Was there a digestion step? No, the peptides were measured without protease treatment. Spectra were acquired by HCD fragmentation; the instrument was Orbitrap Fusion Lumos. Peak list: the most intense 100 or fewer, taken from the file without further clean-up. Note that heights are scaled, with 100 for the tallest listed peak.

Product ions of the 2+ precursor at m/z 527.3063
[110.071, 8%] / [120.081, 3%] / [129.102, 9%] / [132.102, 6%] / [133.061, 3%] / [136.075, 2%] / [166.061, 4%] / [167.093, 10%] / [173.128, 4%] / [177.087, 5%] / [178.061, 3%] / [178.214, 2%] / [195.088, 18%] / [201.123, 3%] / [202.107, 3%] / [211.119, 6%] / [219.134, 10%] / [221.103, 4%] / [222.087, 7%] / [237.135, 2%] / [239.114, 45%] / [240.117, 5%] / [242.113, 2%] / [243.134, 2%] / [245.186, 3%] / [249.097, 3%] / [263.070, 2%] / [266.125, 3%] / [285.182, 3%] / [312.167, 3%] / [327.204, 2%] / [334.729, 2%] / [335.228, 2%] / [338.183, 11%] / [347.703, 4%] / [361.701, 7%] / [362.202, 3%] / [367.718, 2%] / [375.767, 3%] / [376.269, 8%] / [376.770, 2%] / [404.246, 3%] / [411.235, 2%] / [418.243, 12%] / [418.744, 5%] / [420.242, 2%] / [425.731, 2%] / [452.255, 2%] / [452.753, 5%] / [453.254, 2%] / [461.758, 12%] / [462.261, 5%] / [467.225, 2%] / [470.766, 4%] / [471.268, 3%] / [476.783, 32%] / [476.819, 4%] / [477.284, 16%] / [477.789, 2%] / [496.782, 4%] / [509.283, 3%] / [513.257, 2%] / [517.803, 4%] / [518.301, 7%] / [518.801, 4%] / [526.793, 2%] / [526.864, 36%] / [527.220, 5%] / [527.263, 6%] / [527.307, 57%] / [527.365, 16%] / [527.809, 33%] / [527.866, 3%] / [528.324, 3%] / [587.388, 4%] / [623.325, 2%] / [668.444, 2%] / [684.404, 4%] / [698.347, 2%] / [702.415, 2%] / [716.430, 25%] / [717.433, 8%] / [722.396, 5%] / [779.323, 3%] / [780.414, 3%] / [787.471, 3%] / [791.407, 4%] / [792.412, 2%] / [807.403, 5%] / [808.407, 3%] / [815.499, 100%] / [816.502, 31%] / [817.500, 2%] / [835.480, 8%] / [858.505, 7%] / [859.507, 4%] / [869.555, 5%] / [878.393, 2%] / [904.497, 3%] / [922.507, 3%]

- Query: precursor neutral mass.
  The calculation (m/z − 1.00728) × 2 returns 1052.598 Da.

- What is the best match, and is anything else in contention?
  THVERVLSL
Posterior probability: 99%

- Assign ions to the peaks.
  imm. H at 110.071; y1 at 132.102; y2-18 at 201.123; a2 at 211.119; y2 at 219.134; b2-18 at 221.103; int(HV) at 237.135; b2 at 239.114; b2 M+1 at 240.117; b5^2+ at 312.167; b3 at 338.183; b6^2+ at 361.701; b6^2+ M+1 at 362.202; b7^2+ at 418.243; b7^2+ M+1 at 418.744; b8-18^2+ at 452.753; b8-18^2+ M+1 at 453.254; b8^2+ at 461.758; b8^2+ M+1 at 462.261; b4 at 467.225; y8^2+ at 476.783; y8^2+ M+1 at 477.284; y8^2+ M+2 at 477.789; prec-18^2+ at 518.301; prec-18^2+ M+1 at 518.801; prec^2+ at 527.307; prec^2+ M+1 at 527.809; y5 at 587.388; b5 at 623.325; y6 at 716.430; y6 M+1 at 717.433; b6 at 722.396; y7 at 815.499; y7 M+1 at 816.502; y7 M+2 at 817.500; b7 at 835.480; b8-18 at 904.497; b8 at 922.507

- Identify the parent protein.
  Tyrosine-protein phosphatase non-receptor type 23 (PTPN23, Q9H3S7), residues 1328 to 1336.

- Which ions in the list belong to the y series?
  y1, y2, y5, y6, y7 and y8.